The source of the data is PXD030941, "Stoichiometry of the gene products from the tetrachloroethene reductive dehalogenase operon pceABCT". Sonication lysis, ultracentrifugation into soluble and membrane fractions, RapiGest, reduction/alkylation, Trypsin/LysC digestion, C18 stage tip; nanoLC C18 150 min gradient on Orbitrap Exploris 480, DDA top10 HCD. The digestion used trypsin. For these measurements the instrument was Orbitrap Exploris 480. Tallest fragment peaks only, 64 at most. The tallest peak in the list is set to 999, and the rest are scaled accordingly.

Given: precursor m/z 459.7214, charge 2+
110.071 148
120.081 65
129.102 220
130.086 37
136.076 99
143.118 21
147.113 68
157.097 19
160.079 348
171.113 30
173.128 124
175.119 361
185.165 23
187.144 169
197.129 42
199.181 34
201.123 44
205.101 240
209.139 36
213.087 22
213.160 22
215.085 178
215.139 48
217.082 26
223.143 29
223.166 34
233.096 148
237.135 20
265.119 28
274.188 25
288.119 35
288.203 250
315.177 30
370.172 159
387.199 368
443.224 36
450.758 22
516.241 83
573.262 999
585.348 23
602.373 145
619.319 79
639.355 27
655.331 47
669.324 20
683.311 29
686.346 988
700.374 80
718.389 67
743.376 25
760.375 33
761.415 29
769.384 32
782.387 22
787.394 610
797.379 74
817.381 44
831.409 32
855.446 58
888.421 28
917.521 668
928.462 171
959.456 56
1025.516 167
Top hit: MTLGEPDR [99%]
Calculated monoisotopic mass: 917.4277 Da; Mass error: +0.6 ppm; Matched intensity: 55%; Backbone bonds with an ion: 6 of 7; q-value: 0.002; Precursor neutral mass: 917.428 Da
Marked peaks: 573.26 [y5]; 686.35 [y6]; 787.39 [y7]; 387.20 [y3]; 175.12 [y1]; 205.10 [a2]; 215.09 [b2-H2O]; 187.14 [internal TL-CO]; 370.17 [y3-NH3]; 233.10 [b2]; 516.24 [y4]; 215.14 [internal TL]; 197.13 [internal TL-H2O]; 769.38 [y7-H2O]; 171.11 [internal LG]; 213.09 [internal PD]; 143.12 [internal LG-CO]; 669.32 [y6-NH3]